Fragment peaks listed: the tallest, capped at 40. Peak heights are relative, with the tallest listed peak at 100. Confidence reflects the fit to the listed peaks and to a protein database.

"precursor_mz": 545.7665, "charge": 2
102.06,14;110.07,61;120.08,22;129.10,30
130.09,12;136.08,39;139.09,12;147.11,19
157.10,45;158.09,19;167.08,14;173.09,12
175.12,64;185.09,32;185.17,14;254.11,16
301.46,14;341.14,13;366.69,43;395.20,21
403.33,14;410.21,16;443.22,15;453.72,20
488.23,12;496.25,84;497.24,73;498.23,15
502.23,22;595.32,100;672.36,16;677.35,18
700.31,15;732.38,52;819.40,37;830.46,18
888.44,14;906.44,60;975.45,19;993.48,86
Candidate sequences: {"PSSSHVTGYR": 0.99}
Mods: none
Monoisotopic mass: 1089.5203 Da
Mass error: -1.7 ppm
Matched intensity: 77%
Backbone bonds with an ion: 8 of 9
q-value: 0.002
Neutral mass: 1089.518 Da
Peptide ends: one end was not made by the enzyme
Fragment annotation:
110.07 immonium H
136.08 immonium Y
157.10 a2
158.09 y1-NH3
167.08 b2-H2O
175.12 y1
185.09 b2
254.11 b3-H2O
341.14 b4-H2O
366.69 y6++
395.20 y3
410.21 y7++
453.72 y8++
488.23 y9-H2O++
496.25 y4
497.24 y9++
595.32 y5
732.38 y6
819.40 y7
888.44 y8-H2O
906.44 y8
975.45 y9-H2O
993.48 y9

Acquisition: The sample material stems from Sus scrofa domesticus. Proteolysis was carried out with trypsin. Which instrument and fragmentation? Q Exactive HF and HCD.